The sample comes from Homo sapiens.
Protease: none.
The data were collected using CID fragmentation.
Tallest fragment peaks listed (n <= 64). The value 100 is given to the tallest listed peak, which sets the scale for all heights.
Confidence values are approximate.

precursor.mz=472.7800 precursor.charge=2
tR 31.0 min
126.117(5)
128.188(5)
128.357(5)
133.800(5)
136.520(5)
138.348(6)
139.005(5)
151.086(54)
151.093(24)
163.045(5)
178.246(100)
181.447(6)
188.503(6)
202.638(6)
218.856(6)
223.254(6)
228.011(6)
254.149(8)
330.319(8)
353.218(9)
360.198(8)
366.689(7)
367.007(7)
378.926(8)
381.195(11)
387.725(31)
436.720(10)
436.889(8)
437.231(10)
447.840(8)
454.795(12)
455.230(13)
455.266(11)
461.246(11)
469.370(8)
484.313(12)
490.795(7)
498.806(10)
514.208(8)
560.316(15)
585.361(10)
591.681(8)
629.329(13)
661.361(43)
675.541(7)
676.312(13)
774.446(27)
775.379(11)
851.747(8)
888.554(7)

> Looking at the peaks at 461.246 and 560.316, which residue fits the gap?
The gap comes to 99.070. The residue that fits is valine (V), residue mass 99.068.

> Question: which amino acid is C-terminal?
Arginine, R.

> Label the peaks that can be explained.
360.198 y(3) +ANR, 461.246 y(4) +T, 560.316 y(5) +V, 661.361 y(6) +T, 774.446 y(7) +I, 387.725 y(7)^2, 484.313 b(5), 585.361 b(6) +T

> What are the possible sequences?
AVITVTANR (confidence 98%)

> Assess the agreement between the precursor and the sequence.
The calculated m/z comes out at 472.7798, for an error of +0.4 ppm.